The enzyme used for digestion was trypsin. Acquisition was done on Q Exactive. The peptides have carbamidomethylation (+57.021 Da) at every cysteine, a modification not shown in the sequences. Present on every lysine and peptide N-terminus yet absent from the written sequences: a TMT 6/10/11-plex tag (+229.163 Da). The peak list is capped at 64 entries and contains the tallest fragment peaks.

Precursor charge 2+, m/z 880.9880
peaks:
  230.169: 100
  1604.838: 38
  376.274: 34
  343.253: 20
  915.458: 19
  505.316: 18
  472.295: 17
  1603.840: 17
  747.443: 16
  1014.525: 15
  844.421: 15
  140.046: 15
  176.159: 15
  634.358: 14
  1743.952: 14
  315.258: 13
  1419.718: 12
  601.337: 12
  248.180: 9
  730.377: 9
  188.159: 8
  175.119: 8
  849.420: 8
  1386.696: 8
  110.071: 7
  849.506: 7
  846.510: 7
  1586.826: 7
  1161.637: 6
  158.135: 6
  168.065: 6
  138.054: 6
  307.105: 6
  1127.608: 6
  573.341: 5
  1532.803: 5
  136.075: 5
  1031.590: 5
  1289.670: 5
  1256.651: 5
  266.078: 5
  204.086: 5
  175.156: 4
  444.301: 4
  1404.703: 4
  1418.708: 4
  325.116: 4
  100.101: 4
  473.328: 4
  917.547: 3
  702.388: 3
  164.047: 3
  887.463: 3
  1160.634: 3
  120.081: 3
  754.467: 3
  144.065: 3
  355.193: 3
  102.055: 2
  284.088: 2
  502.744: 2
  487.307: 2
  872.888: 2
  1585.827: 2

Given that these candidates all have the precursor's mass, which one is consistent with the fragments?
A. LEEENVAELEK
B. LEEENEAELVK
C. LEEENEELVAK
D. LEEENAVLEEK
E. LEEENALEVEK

Option D: LEEENAVLEEK. Per candidate, the matched b and y ions number 15 for A, 11 for B, 11 for C, 19 for D and 15 for E.

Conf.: very high, 99%
Ions assigned: 376.27 (y(1)) | 505.32 (y(2)) | 634.36 (y(3)) | 747.44 (y(4)) | 846.51 (y(5)) | 917.55 (y(6)) | 1031.59 (y(7)) | 1160.63 (y(8)) | 1289.67 (y(9)) | 1418.71 (y(10)) | 343.25 (b(1)) | 472.30 (b(2)) | 601.34 (b(3)) | 730.38 (b(4)) | 844.42 (b(5)) | 915.46 (b(6)) | 1014.53 (b(7)) | 1127.61 (b(8)) | 1256.65 (b(9)) | 487.31 (y(2)-H2O) | 315.26 (a(1)) | 444.30 (a(2)) | 573.34 (a(3)) | 702.39 (a(4)) | 887.46 (a(6)) | 102.06 (Imm-E) | 230.17 (tag ion)